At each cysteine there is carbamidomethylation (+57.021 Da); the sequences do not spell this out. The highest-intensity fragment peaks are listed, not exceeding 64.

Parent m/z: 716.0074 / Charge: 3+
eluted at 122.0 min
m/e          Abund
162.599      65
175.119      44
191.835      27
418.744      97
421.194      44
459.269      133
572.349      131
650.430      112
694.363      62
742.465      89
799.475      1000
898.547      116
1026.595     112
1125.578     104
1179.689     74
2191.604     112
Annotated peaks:
* 175.119 = y1 +R
* 459.269 = y4 +GNL
* 572.349 = y5 +I
* 742.465 = y7 +GI
* 799.475 = y8 +G
* 898.547 = y9 +V
* 1026.595 = y10 +Q
Putative IDs:
- ENEM(+15.99)DENLEQVGGIIGNLR	strong, 90%
Modifications: oxidation on M4 | Theoretical neutral mass: 2145.0008 Da | Mass error: -0.2 ppm | Explained intensity: 70% | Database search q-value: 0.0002

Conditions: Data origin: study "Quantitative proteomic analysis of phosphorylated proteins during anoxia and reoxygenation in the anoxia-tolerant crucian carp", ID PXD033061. Source organism: Carassius carassius. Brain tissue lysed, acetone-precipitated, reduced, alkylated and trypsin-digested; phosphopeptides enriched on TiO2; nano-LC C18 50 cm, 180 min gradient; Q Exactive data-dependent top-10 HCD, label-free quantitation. The sample: material: brain; extract: phosphopeptides (TiO2 enrichment). Digestion protease: trypsin. The experiment used Q Exactive as its mass spectrometer.